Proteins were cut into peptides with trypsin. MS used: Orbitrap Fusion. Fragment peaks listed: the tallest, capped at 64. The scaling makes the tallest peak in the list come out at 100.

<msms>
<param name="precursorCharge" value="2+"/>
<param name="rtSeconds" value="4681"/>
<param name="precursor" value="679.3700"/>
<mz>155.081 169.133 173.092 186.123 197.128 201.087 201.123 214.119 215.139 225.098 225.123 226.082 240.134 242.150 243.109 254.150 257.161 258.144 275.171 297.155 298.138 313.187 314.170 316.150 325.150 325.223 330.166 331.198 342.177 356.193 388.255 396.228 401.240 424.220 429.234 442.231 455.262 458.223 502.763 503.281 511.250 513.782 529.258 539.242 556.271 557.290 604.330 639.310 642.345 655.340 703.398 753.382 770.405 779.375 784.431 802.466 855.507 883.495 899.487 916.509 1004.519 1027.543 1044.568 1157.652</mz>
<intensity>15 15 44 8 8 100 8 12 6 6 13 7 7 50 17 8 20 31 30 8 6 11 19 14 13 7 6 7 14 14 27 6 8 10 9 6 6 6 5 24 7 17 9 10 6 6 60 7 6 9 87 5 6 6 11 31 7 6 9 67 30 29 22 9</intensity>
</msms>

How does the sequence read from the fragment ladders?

Precursor m/z 679.3700, charge 2+, neutral mass 1356.725 Da.

The y series goes from the C-terminus, and its starting value is water plus a proton (19.018):
y2 275.171: +256.153 = a gap, perhaps K + Q
y3 388.255: +113.084 = L/I
y4 503.281: +115.026 = D
y5 604.330: +101.049 = T
y6 703.398: +99.068 = V
y7 802.466: +99.068 = V
y8 916.509: +114.043 = N
y9 1044.568: +128.059 = Q
y10 1157.652: +113.084 = L/I
What is left from the last y ion to MH+: 200.08 = a gap, perhaps A + E

b ions read from the N-terminal end; the starting point is a proton (1.007):
b2 201.087: +200.080 = a gap, perhaps A + E
b3 314.170: +113.083 = L/I
b4 442.231: +128.061 = Q
b5 556.271: +114.040 = N
b6 655.340: +99.069 = V

Combined: (200.080 Da)LQNVVTDL(256.153 Da). These steps give only the mass of each gap. Leu and Ile weigh the same, so both are written L.

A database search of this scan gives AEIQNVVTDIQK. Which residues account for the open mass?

Gap 200.080 -> AE (200.080)
Gap 256.153 -> QK (256.154)
The peptide's calculated mass is 1356.725 Da.

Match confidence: near certain, 99%
Explained peaks: 201.087 is b(2)+ | 703.398 is y(6)+ | 916.509 is y(8)+ | 604.330 is y(5)+ | 242.150 is internal-IQ | 173.092 is a(2)+ | 258.144 is y(2)-NH3+ | 802.466 is y(7)+ | 275.171 is y(2)+ | 1027.543 is y(9)-NH3+ | 388.255 is y(3)+ | 503.281 is y(4)+ | 1044.568 is y(9)+ | 257.161 is y(2)-H2O+ | 314.170 is b(3)+ | 513.782 is y(9)-H2O++ | 243.109 is internal-QN | 316.150 is internal-VTD | 356.193 is internal-IQN | 342.177 is internal-QNV | 214.119 is internal-NV | 313.187 is internal-NVV | 539.242 is b(5)-NH3+ | 424.220 is b(4)-H2O+ | 655.340 is b(6)+ | 429.234 is internal-VTDI | 1157.652 is y(10)+ | 899.487 is y(8)-NH3+ | 201.123 is internal-VT | 186.123 is internal-NV-CO | 330.166 is internal-TDI | 455.262 is internal-IQNV | 442.231 is b(4)+ | 556.271 is b(5)+ | 298.138 is internal-VTD-H2O | 458.223 is internal-TDIQ